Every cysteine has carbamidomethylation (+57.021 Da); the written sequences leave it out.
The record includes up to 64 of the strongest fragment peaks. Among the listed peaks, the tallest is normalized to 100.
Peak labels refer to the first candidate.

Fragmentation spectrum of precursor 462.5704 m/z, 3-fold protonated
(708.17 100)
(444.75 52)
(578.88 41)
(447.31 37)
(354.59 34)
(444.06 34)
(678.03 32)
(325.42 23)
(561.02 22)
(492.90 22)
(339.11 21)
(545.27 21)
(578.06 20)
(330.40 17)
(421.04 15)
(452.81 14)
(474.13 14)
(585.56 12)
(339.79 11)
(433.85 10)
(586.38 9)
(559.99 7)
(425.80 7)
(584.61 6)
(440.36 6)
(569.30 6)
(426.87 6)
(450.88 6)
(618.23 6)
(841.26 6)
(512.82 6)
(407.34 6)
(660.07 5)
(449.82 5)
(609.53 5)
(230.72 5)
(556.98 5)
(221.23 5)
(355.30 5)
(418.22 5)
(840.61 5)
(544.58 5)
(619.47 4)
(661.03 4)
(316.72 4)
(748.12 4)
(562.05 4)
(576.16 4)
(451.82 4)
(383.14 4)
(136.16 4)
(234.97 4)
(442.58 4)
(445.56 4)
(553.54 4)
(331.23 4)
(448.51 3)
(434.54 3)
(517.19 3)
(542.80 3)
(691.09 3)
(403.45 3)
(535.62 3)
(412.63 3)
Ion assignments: 474.13 y4, 545.27 y5, 708.17 y6, 354.59 y6^2+, 578.06 y10^2+, 678.03 b6, 339.79 b6^2+, 841.26 b7, 421.04 b7^2+, 561.02 b5-H2O, 330.40 b6-H2O^2+, 447.31 y8^2+ or b8-H2O^2+
Best candidate: VMFNSVYAAQQK, firm
Elemental formula: C62H96N16O18S | Calculated monoisotopic mass: 1384.6809 Da | Error: +6.1 ppm | Matched intensity: 43% | Cleavages seen: 4 of 11 | Protein: Phospho-2-dehydro-3-deoxyheptonate aldolase (C8U37_11281, A0A2T5IJ43) | Taxon: Trichococcus patagoniensis | Order not fixed by the main ion series: V1-M2, F3-V6, A9-K12

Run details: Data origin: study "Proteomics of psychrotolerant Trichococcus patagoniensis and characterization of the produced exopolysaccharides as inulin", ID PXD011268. This sample is of Trichococcus patagoniensis origin. Sample conditions: strain: DSM 18806T; material: cells; treatment: growth at 0 °C; extract: French press lysate, in-gel tryptic digest; fraction: gel slice c. Peptides were generated by digestion with trypsin. The measurements used LTQ Orbitrap as the mass spectrometer and CID for fragmentation. Fragment m/z values are accurate only to about 0.5.